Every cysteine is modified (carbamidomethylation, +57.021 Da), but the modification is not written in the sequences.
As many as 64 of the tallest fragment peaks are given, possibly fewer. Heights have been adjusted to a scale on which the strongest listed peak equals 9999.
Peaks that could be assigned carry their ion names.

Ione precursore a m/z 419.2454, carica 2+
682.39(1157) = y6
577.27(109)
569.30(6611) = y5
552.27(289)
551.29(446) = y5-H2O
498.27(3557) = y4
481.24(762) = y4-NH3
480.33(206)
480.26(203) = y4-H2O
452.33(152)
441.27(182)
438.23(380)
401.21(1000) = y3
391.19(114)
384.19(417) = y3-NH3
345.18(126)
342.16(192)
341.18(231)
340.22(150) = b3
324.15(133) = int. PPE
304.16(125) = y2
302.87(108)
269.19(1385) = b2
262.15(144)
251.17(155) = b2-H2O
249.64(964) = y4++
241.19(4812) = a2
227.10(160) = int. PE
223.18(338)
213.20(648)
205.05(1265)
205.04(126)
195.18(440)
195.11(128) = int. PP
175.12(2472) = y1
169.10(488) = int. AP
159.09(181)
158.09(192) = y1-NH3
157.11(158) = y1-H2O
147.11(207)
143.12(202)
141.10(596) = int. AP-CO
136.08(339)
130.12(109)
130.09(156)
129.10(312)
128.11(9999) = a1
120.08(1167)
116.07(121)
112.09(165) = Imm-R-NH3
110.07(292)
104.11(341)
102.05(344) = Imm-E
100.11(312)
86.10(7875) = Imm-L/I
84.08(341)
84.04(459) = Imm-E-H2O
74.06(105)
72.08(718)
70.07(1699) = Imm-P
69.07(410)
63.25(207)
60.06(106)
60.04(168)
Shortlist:
- (ac)-IIAPPER [probable, 85%]
Modified residues: acetylation on the N-terminus; Calculated monoisotopic mass: 836.4756 Da; Explained intensity: 81%; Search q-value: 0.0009

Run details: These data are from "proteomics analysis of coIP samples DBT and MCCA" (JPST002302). Source organism: Mus musculus. Recorded for this sample: treatment: anti-MCCA antibody pull-down. Protease: trypsin. MS instrument: Q Exactive | fragmentation: HCD.